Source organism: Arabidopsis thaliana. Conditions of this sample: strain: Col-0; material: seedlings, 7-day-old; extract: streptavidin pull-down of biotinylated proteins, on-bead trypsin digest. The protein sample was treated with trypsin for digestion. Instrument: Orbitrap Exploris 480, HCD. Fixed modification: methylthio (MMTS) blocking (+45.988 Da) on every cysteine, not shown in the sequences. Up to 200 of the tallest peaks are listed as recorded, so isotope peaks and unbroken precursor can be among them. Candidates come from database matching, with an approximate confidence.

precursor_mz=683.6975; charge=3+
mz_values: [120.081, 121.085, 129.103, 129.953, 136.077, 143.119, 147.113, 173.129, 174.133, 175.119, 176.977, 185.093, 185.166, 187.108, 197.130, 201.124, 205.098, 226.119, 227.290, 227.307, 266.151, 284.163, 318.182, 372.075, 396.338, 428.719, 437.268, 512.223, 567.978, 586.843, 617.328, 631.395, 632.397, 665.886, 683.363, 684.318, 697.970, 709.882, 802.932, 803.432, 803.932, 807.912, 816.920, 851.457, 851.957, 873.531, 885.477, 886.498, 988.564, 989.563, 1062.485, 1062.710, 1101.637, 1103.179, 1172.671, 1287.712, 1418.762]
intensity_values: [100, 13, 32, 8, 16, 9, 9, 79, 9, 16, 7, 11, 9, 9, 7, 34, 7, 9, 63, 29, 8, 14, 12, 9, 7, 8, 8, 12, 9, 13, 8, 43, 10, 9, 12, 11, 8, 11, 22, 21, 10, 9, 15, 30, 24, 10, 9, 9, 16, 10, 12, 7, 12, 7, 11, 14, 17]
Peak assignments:
175.119	y1 +R
631.395	y5
873.531	y7 +NK
437.268	y7(2+)
988.564	y8 +D
1101.637	y9 +L
1172.671	y10 +A
586.843	y10(2+)
1287.712	y11 +D
1418.762	y12 +M
709.882	y12(2+)
802.932	y14(2+) +SV
851.457	y15(2+) +P
201.124	b2 +SI
807.912	b15(2+)
173.129	a2
185.093	int. PS
187.108	int. SV
197.130	int. PV
266.151	int. PSV-H2O
284.163	int. PSV
120.081	imm. F
121.085	imm. F isotope
174.133	a2 isotope
632.397	y5 isotope
803.432	y14(2+) isotope
803.932	y14(2+) 2nd isotope
851.957	y15(2+) isotope
989.563	y8 isotope
Match: SIFPSVMDALDNKPVFIR
Reliability: 99%
Also possible: none
Formula: C94H149N23O26S; Calculated monoisotopic mass: 2048.0765 Da; Precursor mass error: -2.8 ppm; Share of listed intensity explained: 62%; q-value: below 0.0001